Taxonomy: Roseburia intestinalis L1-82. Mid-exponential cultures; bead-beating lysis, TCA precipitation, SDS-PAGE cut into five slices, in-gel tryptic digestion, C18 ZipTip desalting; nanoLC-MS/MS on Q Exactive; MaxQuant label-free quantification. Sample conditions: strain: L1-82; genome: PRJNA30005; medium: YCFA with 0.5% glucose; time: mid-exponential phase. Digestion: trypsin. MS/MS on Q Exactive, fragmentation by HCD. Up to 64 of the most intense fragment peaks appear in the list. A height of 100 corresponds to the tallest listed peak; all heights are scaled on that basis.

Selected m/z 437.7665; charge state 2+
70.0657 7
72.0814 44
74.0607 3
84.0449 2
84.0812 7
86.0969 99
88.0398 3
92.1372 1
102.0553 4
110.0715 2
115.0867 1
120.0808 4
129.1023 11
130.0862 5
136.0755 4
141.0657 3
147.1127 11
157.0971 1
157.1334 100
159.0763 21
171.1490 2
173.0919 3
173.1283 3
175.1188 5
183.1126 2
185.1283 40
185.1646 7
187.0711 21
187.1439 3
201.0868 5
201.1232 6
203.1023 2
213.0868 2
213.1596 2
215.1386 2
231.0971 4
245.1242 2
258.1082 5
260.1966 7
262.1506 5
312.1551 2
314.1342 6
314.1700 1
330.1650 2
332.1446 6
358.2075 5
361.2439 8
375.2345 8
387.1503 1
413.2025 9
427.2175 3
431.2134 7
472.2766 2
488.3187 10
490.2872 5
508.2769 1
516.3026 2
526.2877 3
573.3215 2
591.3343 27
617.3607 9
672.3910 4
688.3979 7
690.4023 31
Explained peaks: 157.1334 [a2], 86.0969 [imm. L/I], 72.0814 [imm. V], 185.1283 [b2], 690.4023 [y6], 591.3343 [y5], 147.1127 [y1], 129.1023 [y1-H2O], 361.2439 [y3], 84.0812 [imm. K-NH3], 185.1646 [internal LV-CO], 260.1966 [y2], 431.2134 [internal VTET], 201.1232 [internal VT], 314.1342 [internal TET-H2O], 332.1446 [internal TET], 490.2872 [y4], 130.0862 [y1-NH3], 672.3910 [y6-H2O], 231.0971 [internal TE], 102.0553 [imm. E], 173.1283 [internal VT-CO], 74.0607 [imm. T], 187.1439 [internal TI-CO], 183.1126 [internal VT-H2O], 573.3215 [y5-H2O], 213.0868 [internal TE-H2O], 472.2766 [y4-H2O], 213.1596 [internal LV], 312.1551 [internal VTE-H2O], 84.0449 [imm. E-H2O], 203.1023 [internal TE-CO], 215.1386 [internal TI], 330.1650 [internal VTE]
Potential peptides:
1) ALVTETIK - confident
Elemental formula: C39H71N9O13
Precursor error: +1.5 ppm
Bond coverage: 6 of 7
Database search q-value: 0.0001
Neutral mass: 873.518 Da